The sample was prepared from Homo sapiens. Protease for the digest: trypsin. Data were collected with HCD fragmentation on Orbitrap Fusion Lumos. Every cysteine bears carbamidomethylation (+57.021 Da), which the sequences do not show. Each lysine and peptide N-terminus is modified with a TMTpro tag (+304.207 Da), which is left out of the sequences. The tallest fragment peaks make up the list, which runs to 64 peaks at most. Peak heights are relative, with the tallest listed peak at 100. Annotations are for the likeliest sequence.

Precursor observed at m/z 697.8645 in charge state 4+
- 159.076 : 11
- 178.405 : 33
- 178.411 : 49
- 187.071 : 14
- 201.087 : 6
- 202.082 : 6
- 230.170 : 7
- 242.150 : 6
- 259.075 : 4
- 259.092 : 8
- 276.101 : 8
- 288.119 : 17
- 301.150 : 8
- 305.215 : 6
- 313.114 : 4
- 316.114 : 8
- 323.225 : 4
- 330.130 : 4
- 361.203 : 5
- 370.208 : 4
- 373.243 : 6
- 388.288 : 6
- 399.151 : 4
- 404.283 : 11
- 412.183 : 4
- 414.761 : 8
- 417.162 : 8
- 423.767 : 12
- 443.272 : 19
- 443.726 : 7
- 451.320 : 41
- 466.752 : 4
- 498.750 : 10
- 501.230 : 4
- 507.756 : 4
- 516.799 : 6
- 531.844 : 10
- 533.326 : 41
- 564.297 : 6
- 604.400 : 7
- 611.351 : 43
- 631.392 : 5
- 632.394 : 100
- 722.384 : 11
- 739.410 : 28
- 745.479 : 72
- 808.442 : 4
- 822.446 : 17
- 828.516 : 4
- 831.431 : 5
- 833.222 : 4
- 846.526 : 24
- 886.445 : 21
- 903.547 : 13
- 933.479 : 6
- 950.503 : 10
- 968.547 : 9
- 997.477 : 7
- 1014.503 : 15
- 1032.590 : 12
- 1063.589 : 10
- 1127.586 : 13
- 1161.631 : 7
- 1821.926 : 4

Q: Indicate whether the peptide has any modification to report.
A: Yes. Modification entry: oxidation on M16.

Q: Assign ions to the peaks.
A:
y1	451.320
y2	611.351
y3	739.410
y3++	370.208
y4	886.445
y4++	443.726
y5	1014.503
y5++	507.756
y6	1127.586
y6++	564.297
b1	404.283
b2	533.326
b3	632.394
b4	745.479
b5	846.526
b6	903.547
b7	1032.590
b8	1161.631
y3-NH3	722.384
y4-CH4SO	822.446
y5-CH4SO	950.503
y5-NH3	997.477
y6-CH4SO	1063.589
b5-H2O	828.516
a3	604.400
int TG	159.076
int GE	187.071
int EA	201.087
int SN	202.082
int LQ	242.150
int EE	259.092
int QM(ox)	276.101
int TGE	288.119
int SNV	301.150
int GEE	316.114
int EEA	330.130
int TGEE	417.162
cleaved tag	305.215

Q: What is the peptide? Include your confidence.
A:
#1 VEVITGEEAESNVLQM(ox)QCK	high

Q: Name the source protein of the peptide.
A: Ran-binding protein 3 (RANBP3, Q9H6Z4), residues 389 to 407.